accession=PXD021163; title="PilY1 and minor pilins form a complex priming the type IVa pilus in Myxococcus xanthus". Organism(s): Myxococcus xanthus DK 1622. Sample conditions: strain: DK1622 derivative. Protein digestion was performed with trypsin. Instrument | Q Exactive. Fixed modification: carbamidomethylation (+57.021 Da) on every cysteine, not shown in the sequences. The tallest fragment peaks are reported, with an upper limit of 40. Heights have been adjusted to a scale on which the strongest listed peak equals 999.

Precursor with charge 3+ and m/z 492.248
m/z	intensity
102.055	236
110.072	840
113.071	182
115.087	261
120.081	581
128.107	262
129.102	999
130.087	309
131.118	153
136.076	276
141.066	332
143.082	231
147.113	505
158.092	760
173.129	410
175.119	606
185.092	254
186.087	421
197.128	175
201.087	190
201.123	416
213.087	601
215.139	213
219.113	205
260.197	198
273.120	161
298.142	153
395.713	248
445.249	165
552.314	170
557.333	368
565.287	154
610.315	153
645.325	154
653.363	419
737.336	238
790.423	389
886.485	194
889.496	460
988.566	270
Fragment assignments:
175.119  y1
552.314  y4
653.363  y5
790.423  y6
395.713  y6^2
889.496  y7
445.249  y7^2
645.325  y11^2
186.087  b2
565.287  y9-18^2
158.092  a2
102.055  imm. E
110.072  imm. H
136.076  imm. Y
ID: NAAAEEVHTYLTR (99%)
Molecular formula: C63H99N19O22
Calculated mass: 1473.7212 Da
Intensity explained: 40%
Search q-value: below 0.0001
From protein: Pyridine nucleotide-disulphide oxidoreductase domain protein (MXAN_0444, Q1DF59)
Protein positions: 82-94
Species: Myxococcus xanthus
Measured neutral mass: 1473.722 Da
Order taken from the database: N1-A2, A3-E6, Y10-T12